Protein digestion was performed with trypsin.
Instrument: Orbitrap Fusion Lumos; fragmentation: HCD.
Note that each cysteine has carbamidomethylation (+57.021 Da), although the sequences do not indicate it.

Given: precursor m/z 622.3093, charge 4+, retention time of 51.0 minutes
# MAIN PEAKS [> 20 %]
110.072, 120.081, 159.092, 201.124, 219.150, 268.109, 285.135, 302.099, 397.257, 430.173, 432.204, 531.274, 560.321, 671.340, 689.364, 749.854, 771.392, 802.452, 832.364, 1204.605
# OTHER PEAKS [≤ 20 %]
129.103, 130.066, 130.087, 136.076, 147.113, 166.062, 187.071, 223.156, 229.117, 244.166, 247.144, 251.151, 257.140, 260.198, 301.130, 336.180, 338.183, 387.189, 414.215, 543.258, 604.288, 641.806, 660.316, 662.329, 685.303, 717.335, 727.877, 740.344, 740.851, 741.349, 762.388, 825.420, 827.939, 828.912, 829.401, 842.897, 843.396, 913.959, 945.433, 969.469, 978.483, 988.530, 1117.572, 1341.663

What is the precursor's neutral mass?
Subtract 1.00728 from the m/z and multiply the result by 4: 2485.208 Da.

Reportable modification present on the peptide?
None.

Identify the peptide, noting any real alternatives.
FHFVEGDISIHSEWIEYHIK
Confidence: 0.99

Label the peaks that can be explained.
110.072: H immonium
120.081: F immonium
129.103: y1-H2O
130.087: y1-NH3
136.076: Y immonium
147.113: y1
159.092: W immonium
187.071: int EG
201.124: int IS
219.150: int FV-CO
223.156: int IH-CO
229.117: int VE
247.144: int FV
251.151: int IH
257.140: a2
260.198: y2
285.135: b2
301.130: int YH
302.099: int EGD
336.180: y5-H2O^2
338.183: int SIH
397.257: y3
414.215: int YHI
430.173: int EYH
432.204: b3
531.274: b4
543.258: int IEYH
560.321: y4
660.316: b5
662.329: y10-H2O^2
671.340: y10^2
689.364: y5
717.335: b6
727.877: y11^2
740.851: b13-H2O^2
741.349: b13-H2O^2 isotope
749.854: b13^2
762.388: y12-H2O^2
771.392: y12^2
802.452: y6
827.939: y13^2
832.364: b7
842.897: b14^2
843.396: b14^2 isotope
913.959: y15^2
969.469: y16-H2O^2
978.483: y16^2
988.530: y7
1117.572: y8
1204.605: y9
1341.663: y10

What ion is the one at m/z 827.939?
That peak, m/z 827.939, is y13^2: the last 13 residues (ISIHSEWIEYHIK), charge 2+.

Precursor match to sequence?
The deviation from the calculated m/z of 622.3089 is +0.6 ppm.